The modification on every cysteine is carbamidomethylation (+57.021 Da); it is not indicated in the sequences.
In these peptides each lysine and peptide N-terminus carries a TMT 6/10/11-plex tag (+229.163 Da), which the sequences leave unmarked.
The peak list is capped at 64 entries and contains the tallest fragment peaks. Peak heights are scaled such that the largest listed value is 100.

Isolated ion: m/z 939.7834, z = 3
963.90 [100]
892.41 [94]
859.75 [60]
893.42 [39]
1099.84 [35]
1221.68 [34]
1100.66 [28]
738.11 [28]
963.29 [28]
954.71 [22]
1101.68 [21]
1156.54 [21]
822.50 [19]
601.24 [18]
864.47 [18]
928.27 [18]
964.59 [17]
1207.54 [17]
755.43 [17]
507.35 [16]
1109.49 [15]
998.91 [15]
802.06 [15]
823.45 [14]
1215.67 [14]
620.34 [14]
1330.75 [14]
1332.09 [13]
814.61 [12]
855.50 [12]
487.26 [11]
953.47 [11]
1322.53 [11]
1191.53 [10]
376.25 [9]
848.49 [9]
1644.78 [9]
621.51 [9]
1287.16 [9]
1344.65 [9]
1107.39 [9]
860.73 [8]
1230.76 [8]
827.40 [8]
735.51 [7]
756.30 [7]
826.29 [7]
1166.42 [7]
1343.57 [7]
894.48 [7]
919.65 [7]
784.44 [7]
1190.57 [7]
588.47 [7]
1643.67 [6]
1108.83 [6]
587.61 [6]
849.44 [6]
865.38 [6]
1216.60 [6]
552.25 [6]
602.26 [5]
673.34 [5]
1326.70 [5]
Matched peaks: [(376.25, "y1+"), (507.35, "y2+"), (620.34, "y3+"), (735.51, "y4+"), (822.50, "y5+"), (953.47, "y6+"), (1215.67, "y8+"), (1343.57, "y9+"), (1643.67, "y13+"), (963.90, "y17++"), (1109.49, "y20++"), (1166.42, "y21++"), (1230.76, "y22++"), (487.26, "b2+"), (601.24, "b3+"), (755.43, "b5+"), (892.41, "b6+"), (552.25, "b9++"), (673.34, "b13++"), (738.11, "b14++"), (802.06, "b15++"), (859.75, "b16++"), (998.91, "b18++"), (1099.84, "b20++"), (1221.68, "b22++"), (1326.70, "y9-NH3+"), (954.71, "y17-H2O++"), (864.47, "a6+"), (602.26, "b3+ isotope"), (756.30, "b5+ isotope"), (893.42, "b6+ isotope"), (1216.60, "y8+ isotope")]
Candidate peptides: {"QENPGHPGGAGGGEQDFMSDLMK": 0.99}
Error: +0.7 ppm; Intensity explained: 65%; Protein: Amyloid beta A4 precursor protein-binding family B member 1-interacting protein (APBB1IP, Q7Z5R6); Protein positions: 634-656; Neutral mass: 2816.328 Da

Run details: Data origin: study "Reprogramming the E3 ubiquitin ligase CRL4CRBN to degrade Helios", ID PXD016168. Sampled organism(s): Homo sapiens. The sample: run type: fraction series; strain: Jurkat; material: cells; health: T-cell acute lymphoblastic leukemia cell line; time: 4 hours; tmt channels: vehicle (DMSO) x3, ALV1 1 µM, ALV2 1 µM; fraction: 3. The proteins had been digested by trypsin. Mass spectrometer: Orbitrap Fusion Lumos. Fragmentation method: CID. The fragment scans are low resolution (about ±0.5 m/z).